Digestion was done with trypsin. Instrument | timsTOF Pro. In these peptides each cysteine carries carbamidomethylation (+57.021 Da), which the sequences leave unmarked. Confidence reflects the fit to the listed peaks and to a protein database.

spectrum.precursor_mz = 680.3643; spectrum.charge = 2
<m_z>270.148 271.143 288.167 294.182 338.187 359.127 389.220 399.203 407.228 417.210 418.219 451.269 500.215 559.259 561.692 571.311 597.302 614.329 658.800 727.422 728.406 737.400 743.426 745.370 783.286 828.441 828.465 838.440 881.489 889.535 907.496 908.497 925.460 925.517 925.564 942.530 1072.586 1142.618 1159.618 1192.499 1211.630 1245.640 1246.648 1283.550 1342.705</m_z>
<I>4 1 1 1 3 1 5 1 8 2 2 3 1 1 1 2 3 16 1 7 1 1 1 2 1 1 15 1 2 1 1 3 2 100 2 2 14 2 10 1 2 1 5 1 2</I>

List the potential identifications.
ISSFPTIYLYR
ID confidence: 0.90

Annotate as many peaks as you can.
270.148: b3-H2O | 338.187: y2 | 417.210: b4-H2O | 451.269: y3 | 571.311: y9-H2O++ | 597.302: y4-NH3 | 614.329: y4 | 727.422: y5 | 728.406: b7-H2O | 828.465: y6 | 907.496: y7-H2O | 908.497: y7-NH3 | 925.517: y7 | 1072.586: y8 | 1159.618: y9 | 1246.648: y10